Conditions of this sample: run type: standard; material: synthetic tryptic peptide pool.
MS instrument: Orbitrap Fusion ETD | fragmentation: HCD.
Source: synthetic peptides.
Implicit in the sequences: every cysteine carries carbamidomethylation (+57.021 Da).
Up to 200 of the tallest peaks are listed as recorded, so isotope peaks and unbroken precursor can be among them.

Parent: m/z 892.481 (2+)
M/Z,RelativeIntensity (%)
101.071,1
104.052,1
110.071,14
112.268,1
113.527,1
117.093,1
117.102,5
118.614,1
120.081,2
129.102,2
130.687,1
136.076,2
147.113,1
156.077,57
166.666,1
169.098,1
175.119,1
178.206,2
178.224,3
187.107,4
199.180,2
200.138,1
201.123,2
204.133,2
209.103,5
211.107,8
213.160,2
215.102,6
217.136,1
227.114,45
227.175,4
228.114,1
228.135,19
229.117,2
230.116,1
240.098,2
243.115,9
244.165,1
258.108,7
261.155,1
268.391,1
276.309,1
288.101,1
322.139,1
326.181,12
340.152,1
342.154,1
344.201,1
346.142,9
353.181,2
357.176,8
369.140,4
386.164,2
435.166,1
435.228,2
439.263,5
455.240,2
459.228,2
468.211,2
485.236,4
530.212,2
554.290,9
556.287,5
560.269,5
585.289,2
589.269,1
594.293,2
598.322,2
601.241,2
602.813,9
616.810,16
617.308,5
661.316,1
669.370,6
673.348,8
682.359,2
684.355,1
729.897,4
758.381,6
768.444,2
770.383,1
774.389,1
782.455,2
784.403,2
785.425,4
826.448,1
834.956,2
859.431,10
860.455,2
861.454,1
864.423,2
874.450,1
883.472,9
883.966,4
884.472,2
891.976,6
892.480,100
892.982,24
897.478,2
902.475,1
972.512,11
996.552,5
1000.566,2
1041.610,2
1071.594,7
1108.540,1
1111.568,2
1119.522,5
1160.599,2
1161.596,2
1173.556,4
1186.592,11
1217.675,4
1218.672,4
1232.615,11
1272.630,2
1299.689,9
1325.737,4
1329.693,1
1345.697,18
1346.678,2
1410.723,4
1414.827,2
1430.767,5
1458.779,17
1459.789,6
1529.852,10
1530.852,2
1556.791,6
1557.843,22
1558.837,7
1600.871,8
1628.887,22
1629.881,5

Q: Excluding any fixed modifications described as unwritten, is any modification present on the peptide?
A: Negative.

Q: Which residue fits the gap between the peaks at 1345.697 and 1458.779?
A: The two peaks differ by 113.082; this matches leucine or isoleucine (L/I), residue mass 113.084.

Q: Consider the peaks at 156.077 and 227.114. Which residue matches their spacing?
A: Taking the difference yields 71.037, in agreement with alanine (A), residue mass 71.037.

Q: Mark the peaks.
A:
  156.077 y1
  227.114 y2
  326.181 y3
  439.263 y4
  1325.737 y11
  785.425 y13(2+)
  834.956 y14(2+)
  215.102 b2
  346.142 b3
  459.228 b4
  1119.522 b9
  560.269 b9(2+)
  1232.615 b10
  616.810 b10(2+)
  1345.697 b11
  673.348 b11(2+)
  1458.779 b12
  729.897 b12(2+)
  1557.843 b13
  1628.887 b14
  209.103 y2-H2O
  826.448 y14-NH3(2+)
  187.107 a2
  1430.767 a12
  1529.852 a13
  1600.871 a14
  883.472 precursor-H2O(2+)
  892.480 precursor(2+)
  199.180 internal LL-CO
  200.138 internal NL-CO
  213.160 internal LV
  227.175 internal LL
  228.135 internal NL
  344.201 internal VML
  357.176 internal LEN
  104.052 imm(M)
  110.071 imm(H)
  120.081 imm(F)
  228.114 y2 13C
  617.308 b10(2+) 13C
  883.966 precursor-H2O(2+) 13C
  884.472 precursor-H2O(2+) 13C2
  892.982 precursor(2+) 13C
  1346.678 b11 13C
  1459.789 b12 13C
  1530.852 a13 13C
  1558.837 b13 13C
  1629.881 b14 13C

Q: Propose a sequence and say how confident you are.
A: DVMLENFRNLLLVAH (almost certain, 99%)

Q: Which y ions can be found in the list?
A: y1, y2, y3, y4, y11, y13 and y14.